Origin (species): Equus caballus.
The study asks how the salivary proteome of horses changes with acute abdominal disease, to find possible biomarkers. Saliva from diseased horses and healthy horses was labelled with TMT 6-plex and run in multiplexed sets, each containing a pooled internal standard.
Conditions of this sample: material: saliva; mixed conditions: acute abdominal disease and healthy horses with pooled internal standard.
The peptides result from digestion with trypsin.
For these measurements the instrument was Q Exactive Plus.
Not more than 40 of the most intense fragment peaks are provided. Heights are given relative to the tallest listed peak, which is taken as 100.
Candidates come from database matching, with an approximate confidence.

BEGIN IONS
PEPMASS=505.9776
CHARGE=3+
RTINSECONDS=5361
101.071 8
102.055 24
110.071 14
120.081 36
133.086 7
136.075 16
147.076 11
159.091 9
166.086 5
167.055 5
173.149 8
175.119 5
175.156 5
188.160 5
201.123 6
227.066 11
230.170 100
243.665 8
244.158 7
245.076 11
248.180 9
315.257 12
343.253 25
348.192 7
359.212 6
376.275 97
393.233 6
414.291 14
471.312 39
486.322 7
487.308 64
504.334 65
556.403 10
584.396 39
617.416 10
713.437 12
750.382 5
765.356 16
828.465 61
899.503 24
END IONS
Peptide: [TMT6plex]-LAGLEDALQK[TMT6plex]
Posterior probability: 0.99
Close rivals: n/a
PTMs: a TMT 6/10/11-plex tag on the N-terminus and a TMT 6/10/11-plex tag on K10; Calculated mass: 1514.9074 Da; Precursor error: +2.4 ppm; Explained intensity: 77%; Backbone bonds with an ion: 9 of 9; From protein: IF rod domain-containing protein (F7D281); Species: Equus caballus
Annotated peaks: 230.170 = cleaved tag, 376.275 = y1, 504.334 = y2, 487.308 = y2-NH3, 828.465 = b6, 584.396 = b4, 471.312 = b3, 343.253 = b1, 899.503 = b7, 102.055 = imm. E, 414.291 = b2, 315.257 = a1, 713.437 = b5, 227.066 = internal ED-H2O, 245.076 = internal ED, 556.403 = a4, 617.416 = y3, 101.071 = imm. Q, 486.322 = y2-H2O, 244.158 = y2-NH3++